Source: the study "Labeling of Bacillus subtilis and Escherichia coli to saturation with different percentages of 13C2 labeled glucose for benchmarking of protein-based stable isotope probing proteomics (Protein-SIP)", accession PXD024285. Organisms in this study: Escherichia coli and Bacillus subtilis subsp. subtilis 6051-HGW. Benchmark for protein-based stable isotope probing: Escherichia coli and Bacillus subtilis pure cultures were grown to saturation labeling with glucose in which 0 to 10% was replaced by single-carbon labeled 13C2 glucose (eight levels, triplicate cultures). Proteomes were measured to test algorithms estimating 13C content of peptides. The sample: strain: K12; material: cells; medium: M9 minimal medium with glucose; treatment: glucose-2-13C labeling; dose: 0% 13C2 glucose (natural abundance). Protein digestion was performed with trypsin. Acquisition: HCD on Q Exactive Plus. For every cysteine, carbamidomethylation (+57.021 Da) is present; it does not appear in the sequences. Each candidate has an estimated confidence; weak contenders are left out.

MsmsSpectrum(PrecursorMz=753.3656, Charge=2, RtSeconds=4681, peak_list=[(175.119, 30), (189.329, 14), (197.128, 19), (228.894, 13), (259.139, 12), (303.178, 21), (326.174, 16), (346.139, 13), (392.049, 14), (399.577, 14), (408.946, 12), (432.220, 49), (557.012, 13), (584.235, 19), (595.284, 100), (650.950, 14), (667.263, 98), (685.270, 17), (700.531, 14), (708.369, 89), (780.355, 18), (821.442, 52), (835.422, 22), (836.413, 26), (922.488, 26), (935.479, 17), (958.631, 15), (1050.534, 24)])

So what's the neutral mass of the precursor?
1504.717 Da, from (m/z − 1.00728) × 2.

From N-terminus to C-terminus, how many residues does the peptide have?
It contains 12 residues.

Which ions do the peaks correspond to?
y1 175.119
y2 303.178
y3 432.220
y4 595.284
y5 708.369
y6 821.442
b5 584.235
b6-H2O 667.263
b7-H2O 780.355

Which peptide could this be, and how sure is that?
(pyro)-QSEQQTLLYEQR, probability 0.99

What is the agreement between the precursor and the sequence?
The theoretical m/z is 753.3652, which gives an error of +0.6 ppm.

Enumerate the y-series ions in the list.
y1, y2, y3, y4, y5 and y6.

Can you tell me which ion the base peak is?
m/z 595.284 is assigned as y4, that is, the last 4 residues (YEQR), charge 1+.